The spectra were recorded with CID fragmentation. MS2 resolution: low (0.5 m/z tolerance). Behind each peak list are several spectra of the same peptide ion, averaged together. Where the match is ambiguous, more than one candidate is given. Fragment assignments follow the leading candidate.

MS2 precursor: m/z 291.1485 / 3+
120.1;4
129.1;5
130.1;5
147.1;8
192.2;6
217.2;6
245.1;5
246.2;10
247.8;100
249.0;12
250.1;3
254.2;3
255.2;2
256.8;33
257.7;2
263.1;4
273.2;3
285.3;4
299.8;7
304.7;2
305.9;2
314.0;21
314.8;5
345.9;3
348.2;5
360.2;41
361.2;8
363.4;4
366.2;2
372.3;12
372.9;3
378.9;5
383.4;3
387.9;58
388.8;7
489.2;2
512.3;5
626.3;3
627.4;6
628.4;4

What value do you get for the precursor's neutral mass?
Neutral mass = 3 × (m/z − 1.00728) = 870.424 Da.

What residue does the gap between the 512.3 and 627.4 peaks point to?
The distance between the peaks is 115.1, which fits the residue mass of aspartate (D), 115.0.

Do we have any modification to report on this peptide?
No, nothing to report.

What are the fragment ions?
120.1 -> imm(F); 129.1 -> y1-H2O; 147.1 -> y1; 217.2 -> a2; 246.2 -> y2; 247.8 -> y4-H2O++; 256.8 -> y4++; 314.0 -> b5++ or y5++; 360.2 -> b3; 361.2 -> b3 isotope; 366.2 -> y3-NH3; 383.4 -> y3; 387.9 -> y6++; 489.2 -> b4; 512.3 -> y4; 626.3 -> b5; 627.4 -> y5

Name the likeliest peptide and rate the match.
PFDEHVK
Reliability: very strong